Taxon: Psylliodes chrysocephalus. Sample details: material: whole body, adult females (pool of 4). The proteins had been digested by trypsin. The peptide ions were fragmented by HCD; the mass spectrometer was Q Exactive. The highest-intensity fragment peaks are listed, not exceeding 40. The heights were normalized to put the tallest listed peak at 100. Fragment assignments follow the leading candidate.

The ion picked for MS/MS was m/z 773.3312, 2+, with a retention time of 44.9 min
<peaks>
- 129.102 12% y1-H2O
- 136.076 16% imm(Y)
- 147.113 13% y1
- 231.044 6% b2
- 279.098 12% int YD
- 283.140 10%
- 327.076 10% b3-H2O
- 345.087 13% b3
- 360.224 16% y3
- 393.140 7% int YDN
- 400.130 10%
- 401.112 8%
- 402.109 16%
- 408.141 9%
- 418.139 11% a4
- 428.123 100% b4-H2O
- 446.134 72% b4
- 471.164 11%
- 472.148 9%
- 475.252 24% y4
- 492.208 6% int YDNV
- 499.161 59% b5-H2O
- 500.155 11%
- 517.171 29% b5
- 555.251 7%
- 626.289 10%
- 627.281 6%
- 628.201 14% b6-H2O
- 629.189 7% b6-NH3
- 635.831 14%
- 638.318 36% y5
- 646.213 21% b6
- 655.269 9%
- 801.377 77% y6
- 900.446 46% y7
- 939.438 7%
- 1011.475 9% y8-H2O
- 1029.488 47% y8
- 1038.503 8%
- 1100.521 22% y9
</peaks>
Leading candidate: C[Pyro-carbamidomethyl]SNTAEVYYDNVK
P(correct): 75%
Other possibilities: something unlisted 25%
Measured neutral mass: 1544.648 Da